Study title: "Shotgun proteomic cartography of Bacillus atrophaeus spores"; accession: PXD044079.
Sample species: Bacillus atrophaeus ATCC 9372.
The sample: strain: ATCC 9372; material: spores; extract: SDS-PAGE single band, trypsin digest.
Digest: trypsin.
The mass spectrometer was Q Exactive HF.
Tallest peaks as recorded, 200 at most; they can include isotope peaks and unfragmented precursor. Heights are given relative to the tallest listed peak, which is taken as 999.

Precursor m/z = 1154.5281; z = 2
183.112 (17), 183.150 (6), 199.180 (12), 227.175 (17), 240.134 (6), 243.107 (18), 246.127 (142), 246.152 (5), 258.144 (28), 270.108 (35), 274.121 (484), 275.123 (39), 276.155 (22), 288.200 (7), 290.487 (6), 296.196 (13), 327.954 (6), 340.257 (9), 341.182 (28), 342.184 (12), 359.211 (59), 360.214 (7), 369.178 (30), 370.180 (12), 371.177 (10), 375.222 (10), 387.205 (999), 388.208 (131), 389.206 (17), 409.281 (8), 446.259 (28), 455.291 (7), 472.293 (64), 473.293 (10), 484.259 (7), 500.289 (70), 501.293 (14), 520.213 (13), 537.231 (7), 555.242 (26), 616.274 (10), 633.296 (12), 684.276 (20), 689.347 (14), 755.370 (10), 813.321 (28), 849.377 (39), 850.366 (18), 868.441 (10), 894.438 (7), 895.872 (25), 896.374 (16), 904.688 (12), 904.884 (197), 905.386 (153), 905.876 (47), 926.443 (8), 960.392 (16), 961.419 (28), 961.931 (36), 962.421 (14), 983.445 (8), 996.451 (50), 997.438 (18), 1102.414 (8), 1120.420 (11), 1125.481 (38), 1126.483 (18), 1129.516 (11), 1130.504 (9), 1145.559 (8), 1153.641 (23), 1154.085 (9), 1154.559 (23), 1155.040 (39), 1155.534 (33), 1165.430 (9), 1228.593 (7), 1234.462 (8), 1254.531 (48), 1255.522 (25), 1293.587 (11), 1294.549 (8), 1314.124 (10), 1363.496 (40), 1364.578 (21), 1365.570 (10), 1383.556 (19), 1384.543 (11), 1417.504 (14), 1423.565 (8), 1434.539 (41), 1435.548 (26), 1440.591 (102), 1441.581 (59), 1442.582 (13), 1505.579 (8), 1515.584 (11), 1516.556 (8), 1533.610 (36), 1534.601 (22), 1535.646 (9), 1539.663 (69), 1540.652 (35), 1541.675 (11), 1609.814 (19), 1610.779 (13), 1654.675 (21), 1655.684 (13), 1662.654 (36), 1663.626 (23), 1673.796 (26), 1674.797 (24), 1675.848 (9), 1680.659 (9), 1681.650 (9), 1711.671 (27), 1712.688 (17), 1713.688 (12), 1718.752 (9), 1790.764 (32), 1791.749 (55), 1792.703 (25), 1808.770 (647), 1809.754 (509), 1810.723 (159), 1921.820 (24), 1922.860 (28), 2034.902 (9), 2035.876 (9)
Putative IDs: {"C(+57.02)LLIPGDVGEEEFC(+57.02)NEAVEK": 0.99}
Calculated mass: 2307.0399 Da | Error: +0.8 ppm | Matched intensity: 65% | Backbone bonds with an ion: 15 of 19 | Protein match: Short chain dehydrogenase (BATR1942_20815, A0ABN3ZJG4) | Location: 94-113 | Species: Bacillus atrophaeus | Measured neutral mass: 2307.042 Da | Residues the ladder does not order: C1-L2, P5-G6, N15-E16, E19-K20
What each peak is:
  199.180 internal-LL-CO
  227.175 internal-LL
  246.127 a2
  258.144 y2-H2O
  270.108 internal-PGD
  274.121 b2
  275.123 b2 13C
  276.155 y2
  340.257 internal-LLI
  359.211 a3
  360.214 a3 13C
  369.178 internal-PGDV
  370.180 internal-PGDV 13C
  375.222 y3
  387.205 b3
  388.208 b3 13C
  446.259 y4
  472.293 a4
  473.293 a4 13C
  500.289 b4
  501.293 b4 13C
  555.242 internal-PGDVGE
  689.347 y6
  849.377 y7
  868.441 b8
  895.872 y16-H2O^2+
  896.374 y16-H2O^2+ 13C
  904.884 y16^2+
  905.386 y16^2+ 13C
  961.419 y17^2+
  996.451 y8
  1125.481 y9
  1126.483 y9 13C
  1254.531 y10
  1383.556 y11
  1423.565 y12-NH3
  1440.591 y12
  1539.663 y13
  1654.675 y14
  1655.684 y14 13C
  1790.764 y16-H2O
  1791.749 y16-NH3
  1808.770 y16
  1921.820 y17
  2034.902 y18